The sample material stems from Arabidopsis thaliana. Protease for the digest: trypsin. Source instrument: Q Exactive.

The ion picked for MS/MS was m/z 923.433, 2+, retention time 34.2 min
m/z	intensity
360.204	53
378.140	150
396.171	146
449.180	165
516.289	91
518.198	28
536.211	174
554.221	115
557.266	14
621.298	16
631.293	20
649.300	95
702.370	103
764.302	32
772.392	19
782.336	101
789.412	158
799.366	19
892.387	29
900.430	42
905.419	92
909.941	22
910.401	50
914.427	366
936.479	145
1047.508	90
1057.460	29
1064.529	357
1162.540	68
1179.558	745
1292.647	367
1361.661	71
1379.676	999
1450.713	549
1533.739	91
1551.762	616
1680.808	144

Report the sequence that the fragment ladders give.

Converting the precursor at m/z 923.433 (2+) to neutral mass gives 1844.851 Da.

The y series goes from the C-terminus, and its starting value is water plus a proton (19.018):
y 360.204: +341.186 = a gap of unknown composition
y 516.289: +156.085 = perhaps R, or G + V (order unknown)
y 702.370: +186.081 = W
y 789.412: +87.042 = S
y 936.479: +147.067 = F
y 1064.529: +128.050 = Q
y 1179.558: +115.029 = D
y 1292.647: +113.089 = L/I
y 1379.676: +87.029 = S
y 1450.713: +71.037 = A
y 1551.762: +101.049 = T
y 1680.808: +129.046 = E
Delta mass, final y ion to intact peptide (MH+): 165.05 = H with the terminal +27.99

b ladder from the N-terminus, baseline proton = 1.007:
b 554.221: +553.214 = a gap of unknown composition
b 782.336: +228.115 = perhaps D + L/I, or E + V (order unknown)
b 910.401: +128.065 = Q
b 1057.460: +147.059 = F

That gives (fo)-HETASLDQFSW[gap 156.085][gap 341.186]; these steps do not settle the rest. L stands for leucine or isoleucine, which have the same mass.

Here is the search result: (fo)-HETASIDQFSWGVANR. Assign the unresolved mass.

156.085 Da is GV, whose residues add up to 156.090.
341.186 Da is ANR, whose residues add up to 341.181.
Whole peptide: calculated 1844.844 Da, measured 1844.851.

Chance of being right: 0.90
Assignments:
360.204: y3
378.140: b3-H2O
449.180: b4-H2O
516.289: y5
536.211: b5-H2O
554.221: b5
649.300: b6-H2O
702.370: y6
782.336: b7
789.412: y7
892.387: b8-H2O
910.401: b8
914.427: parent-H2O^2
936.479: y8
1047.508: y9-NH3
1057.460: b9
1064.529: y9
1162.540: y10-NH3
1179.558: y10
1292.647: y11
1361.661: y12-H2O
1379.676: y12
1450.713: y13
1533.739: y14-H2O
1551.762: y14
1680.808: y15